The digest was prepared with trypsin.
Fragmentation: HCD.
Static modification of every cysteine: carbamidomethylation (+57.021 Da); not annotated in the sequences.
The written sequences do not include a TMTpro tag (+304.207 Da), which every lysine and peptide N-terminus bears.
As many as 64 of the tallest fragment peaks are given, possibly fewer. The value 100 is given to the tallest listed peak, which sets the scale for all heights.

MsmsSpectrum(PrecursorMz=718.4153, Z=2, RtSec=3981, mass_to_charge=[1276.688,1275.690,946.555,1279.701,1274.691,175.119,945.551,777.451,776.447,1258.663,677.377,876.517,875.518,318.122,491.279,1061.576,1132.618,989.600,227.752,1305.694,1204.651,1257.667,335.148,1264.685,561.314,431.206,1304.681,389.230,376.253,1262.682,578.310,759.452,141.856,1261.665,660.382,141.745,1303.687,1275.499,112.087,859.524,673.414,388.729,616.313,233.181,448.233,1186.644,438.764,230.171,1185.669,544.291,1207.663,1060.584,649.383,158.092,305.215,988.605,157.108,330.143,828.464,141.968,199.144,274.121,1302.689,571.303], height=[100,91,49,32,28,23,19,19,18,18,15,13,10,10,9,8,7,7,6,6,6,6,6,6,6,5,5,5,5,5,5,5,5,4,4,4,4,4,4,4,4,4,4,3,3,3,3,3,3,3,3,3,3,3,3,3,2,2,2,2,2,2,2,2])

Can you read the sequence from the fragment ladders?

The neutral mass of the precursor (m/z 718.4153, 2+) is 1434.816 Da.

y ions: C-terminus first, starting mass water plus a proton (19.018):
y1 175.119: +156.101 = R
y2 335.148: +160.029 = C(+57.02)
y3 448.233: +113.085 = L/I
y4 561.314: +113.081 = L/I
y5 660.382: +99.068 = V
y6 759.452: +99.070 = V
y 945.551: +186.099 = possibly W, or S + V (order not shown)
y 1060.584: +115.033 = D
Remainder from the last y ion to MH+: 375.24 = A with the terminal +304.21

From a start of one proton (1.007), the b ions read from the N-terminal end:
b1 376.253: +375.246 = A with the terminal +304.21
b2 491.279: +115.026 = D
b3 578.310: +87.031 = S
b4 677.377: +99.067 = V
b5 776.447: +99.070 = V
b6 875.518: +99.071 = V
b7 988.605: +113.087 = L/I
MH+ less water exceeds the last b ion by 429.21, corresponding to a gap of unknown composition

The peptide in the match is ADSVVVLLCR, at 1434.819 Da by calculation. The masses do not tell L from I, so that choice is not read from the ladders.

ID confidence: firm
Identified fragments:
- y1, 175.119
- y8, 945.551
- b5 13C, 777.451
- b5, 776.447
- b4, 677.377
- b6, 875.518
- y2-NH3, 318.122
- b2, 491.279
- y2, 335.148
- y4, 561.314
- y3-NH3, 431.206
- b1, 376.253
- b3, 578.310
- y6, 759.452
- y5, 660.382
- immonium R-NH3, 112.087
- y3, 448.233
- y4-NH3, 544.291
- y9, 1060.584
- a4, 649.383
- y1-NH3, 158.092
- intact tag, 305.215
- b7, 988.605
- y1-H2O, 157.108